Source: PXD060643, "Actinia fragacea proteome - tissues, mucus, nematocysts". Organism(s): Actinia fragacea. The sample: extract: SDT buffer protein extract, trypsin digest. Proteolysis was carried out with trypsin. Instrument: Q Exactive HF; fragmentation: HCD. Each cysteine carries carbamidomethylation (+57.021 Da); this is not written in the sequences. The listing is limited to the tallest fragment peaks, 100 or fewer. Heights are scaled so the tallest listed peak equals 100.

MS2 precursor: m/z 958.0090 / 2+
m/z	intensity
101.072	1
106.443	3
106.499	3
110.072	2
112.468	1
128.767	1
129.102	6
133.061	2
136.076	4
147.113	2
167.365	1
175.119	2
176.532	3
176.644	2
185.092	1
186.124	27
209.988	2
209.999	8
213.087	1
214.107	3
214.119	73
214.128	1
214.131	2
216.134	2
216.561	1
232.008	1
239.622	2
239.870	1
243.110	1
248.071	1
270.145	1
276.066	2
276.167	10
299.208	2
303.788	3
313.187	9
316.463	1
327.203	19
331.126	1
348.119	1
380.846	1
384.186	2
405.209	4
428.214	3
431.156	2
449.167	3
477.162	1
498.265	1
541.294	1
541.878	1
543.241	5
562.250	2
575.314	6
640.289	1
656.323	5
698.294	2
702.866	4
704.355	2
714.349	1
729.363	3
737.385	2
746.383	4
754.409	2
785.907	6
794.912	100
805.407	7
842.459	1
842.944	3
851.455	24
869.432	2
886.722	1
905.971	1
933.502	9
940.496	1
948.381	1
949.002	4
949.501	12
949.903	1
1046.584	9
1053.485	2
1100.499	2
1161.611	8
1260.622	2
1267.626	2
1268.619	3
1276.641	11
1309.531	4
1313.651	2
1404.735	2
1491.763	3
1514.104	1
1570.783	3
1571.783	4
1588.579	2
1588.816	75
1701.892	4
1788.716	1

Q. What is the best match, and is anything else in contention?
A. NVIPSKDDIKTEAVETR - confident

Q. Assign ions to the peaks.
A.
794.912  y14++
1588.816  y14
214.119  b2
186.124  a2
851.455  y15++
327.203  b3
949.501  precursor-NH3++
1276.641  y11
276.167  y2
1046.584  y9
313.187  int PSK
933.502  y8
1161.611  y10
805.407  y7
785.907  y14-H2O++
575.314  y5
543.241  int PSKDD
656.323  int PSKDDI
702.866  y12++
949.002  precursor-H2O++
1701.892  y15
1571.783  y14-NH3
746.383  y13++
405.209  y3
1491.763  y13
428.214  int PSKD
842.944  y15-NH3++
175.119  y1
704.355  y6
216.134  int SK
869.432  b8
1404.735  y12
754.409  b7
299.208  a3
737.385  b7-NH3
185.092  int PS

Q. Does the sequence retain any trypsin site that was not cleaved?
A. The number of missed sites is 2: after K6 and K10.

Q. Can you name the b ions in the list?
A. b2, b3, b7 and b8.